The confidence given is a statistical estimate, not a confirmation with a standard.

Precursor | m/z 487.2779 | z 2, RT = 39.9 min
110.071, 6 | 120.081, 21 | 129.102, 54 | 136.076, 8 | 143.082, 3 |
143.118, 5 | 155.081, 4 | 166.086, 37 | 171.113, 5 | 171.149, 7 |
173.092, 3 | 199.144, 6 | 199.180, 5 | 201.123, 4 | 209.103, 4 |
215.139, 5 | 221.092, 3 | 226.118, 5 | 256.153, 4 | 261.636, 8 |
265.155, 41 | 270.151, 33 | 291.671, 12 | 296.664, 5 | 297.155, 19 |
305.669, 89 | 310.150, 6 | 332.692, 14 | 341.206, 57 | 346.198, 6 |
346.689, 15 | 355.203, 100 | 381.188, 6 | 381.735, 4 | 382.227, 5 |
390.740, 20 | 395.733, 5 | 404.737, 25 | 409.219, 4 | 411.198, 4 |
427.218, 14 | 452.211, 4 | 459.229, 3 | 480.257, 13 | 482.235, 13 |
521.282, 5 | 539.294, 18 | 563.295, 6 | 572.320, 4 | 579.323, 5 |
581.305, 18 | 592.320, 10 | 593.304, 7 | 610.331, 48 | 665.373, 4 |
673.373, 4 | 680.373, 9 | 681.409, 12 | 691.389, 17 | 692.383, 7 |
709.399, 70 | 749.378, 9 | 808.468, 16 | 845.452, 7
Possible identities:
1) KTATHAVVF (firm)
Calculated monoisotopic mass: 972.5393 Da; Precursor mass error: +2.0 ppm; Explained intensity: 69%; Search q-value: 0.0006; Organism: Homo sapiens; Neutral mass: 972.541 Da
Labelled peaks: b7++ at 355.203 | b6++ at 305.669 | b7 at 709.399 | b6 at 610.331 | y2 at 265.155 | y1 at 166.086 | b5++ at 270.151 | b8++ at 404.737 | imm F at 120.081 | b6-NH3++ at 297.155 | b5 at 539.294 | b7-H2O at 691.389 | b8 at 808.468 | b7-NH3++ at 346.689 | a7 at 681.409 | b6-H2O at 592.320 | b5-NH3++ at 261.636 | VV-CO internal at 171.149 | b6-NH3 at 593.304 | y8 at 845.452 | ATHA internal at 381.188 | ATH internal at 310.150 | b7-H2O++ at 346.198 | imm H at 110.071 | VV internal at 199.144 | AV-CO internal at 143.118 | b6-H2O++ at 296.664 | b8-H2O++ at 395.733 | AV internal at 171.113 | b5-H2O at 521.282 | y5 at 572.320 | y6 at 673.373 | THAV internal at 409.219 | TATH internal at 411.198 | HA internal at 209.103 | TA-H2O internal at 155.081 | TA internal at 173.092

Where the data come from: The sample was sourced from Homo sapiens. Sample conditions: extract: HLA-I bound peptides (immunoprecipitation). No digest: the peptides were measured without adding a protease. Spectra were acquired by HCD fragmentation; the instrument was Orbitrap Fusion Lumos.